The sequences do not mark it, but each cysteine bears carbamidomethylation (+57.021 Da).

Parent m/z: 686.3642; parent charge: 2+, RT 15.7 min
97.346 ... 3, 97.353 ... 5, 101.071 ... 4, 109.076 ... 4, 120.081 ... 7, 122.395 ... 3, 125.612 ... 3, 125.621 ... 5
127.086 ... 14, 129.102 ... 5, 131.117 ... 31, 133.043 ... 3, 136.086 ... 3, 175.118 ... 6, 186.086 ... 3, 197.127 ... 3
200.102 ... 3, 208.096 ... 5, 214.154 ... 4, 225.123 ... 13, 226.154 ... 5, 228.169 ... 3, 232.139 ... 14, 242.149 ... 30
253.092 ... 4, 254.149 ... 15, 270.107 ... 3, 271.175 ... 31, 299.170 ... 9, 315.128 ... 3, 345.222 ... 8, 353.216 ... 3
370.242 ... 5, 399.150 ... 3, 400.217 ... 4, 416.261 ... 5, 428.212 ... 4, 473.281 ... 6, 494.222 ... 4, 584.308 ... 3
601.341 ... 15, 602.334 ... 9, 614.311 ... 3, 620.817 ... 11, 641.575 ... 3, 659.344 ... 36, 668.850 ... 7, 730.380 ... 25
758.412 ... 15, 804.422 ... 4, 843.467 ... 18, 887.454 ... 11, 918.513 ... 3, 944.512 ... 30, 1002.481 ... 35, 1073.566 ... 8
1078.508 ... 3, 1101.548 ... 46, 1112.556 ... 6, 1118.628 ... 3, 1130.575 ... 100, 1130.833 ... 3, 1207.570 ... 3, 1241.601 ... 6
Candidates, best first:
  LQGETLEQQLGR 0.99
Modified residues: none
Monoisotopic mass: 1370.7154 Da
Precursor error: -1.1 ppm
Matched intensity: 51%
Precursor neutral mass: 1370.714 Da
Order not fixed by the main ion series: L1-Q2
Fragment assignments: 175.12 -> y1; 232.14 -> y2; 345.22 -> y3; 473.28 -> y4; 601.34 -> y5; 730.38 -> y6; 843.47 -> y7; 944.51 -> y8; 1130.58 -> y10; 242.15 -> b2; 299.17 -> b3; 428.21 -> b4; 584.31 -> y5-17; 1112.56 -> y10-18; 1241.60 -> y11-17; 620.82 -> y11-18^2; 225.12 -> b2-17; 214.15 -> a2; 271.18 -> a3; 400.22 -> a4; 186.09 -> int QG; 315.13 -> int QGE; 101.07 -> Q immonium

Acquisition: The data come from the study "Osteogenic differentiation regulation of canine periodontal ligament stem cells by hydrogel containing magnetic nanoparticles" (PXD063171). This one is from Canis lupus lupus. The sample: material: periodontal ligament stem cells. The proteins were cleaved with trypsin. Measured on Q Exactive.